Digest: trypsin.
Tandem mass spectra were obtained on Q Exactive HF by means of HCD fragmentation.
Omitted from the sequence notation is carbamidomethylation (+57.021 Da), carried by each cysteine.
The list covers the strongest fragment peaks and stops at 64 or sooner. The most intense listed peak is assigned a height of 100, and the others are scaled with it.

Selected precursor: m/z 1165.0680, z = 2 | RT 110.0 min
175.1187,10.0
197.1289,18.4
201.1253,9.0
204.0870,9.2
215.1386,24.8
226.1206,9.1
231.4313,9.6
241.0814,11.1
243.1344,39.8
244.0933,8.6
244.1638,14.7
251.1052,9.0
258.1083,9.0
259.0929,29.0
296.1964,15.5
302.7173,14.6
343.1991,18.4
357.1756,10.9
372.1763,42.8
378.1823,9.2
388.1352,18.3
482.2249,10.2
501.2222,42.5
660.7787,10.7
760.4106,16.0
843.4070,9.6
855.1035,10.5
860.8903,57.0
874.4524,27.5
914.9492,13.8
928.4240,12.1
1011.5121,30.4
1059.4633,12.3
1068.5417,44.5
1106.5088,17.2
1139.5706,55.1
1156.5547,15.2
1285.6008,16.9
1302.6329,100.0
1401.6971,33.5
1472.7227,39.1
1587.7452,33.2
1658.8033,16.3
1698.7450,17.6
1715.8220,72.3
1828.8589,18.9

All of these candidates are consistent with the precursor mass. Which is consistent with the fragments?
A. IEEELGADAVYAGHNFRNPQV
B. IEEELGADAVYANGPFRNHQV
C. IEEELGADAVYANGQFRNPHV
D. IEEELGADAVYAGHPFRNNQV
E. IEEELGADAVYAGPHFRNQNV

It is A, IEEELGADAVYAGHNFRNPQV.

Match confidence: 0.99
Matched peaks:
y3: 343.1991
y6: 760.4106
y7: 874.4524
y8: 1011.5121
y9: 1068.5417
y10: 1139.5706
y11: 1302.6329
y12: 1401.6971
y13: 1472.7227
y14: 1587.7452
y15: 1658.8033
y16: 1715.8220
y17^2: 914.9492
b2: 243.1344
b3: 372.1763
b4: 501.2222
b9: 928.4240
b20^2: 1106.5088
y11-17: 1285.6008
a2: 215.1386
parent-17^2: 1156.5547
PQ internal: 226.1206
EE-18 internal: 241.0814
GAD internal: 244.0933
ADA internal: 258.1083
EE internal: 259.0929
LGAD internal: 357.1756
EEE internal: 388.1352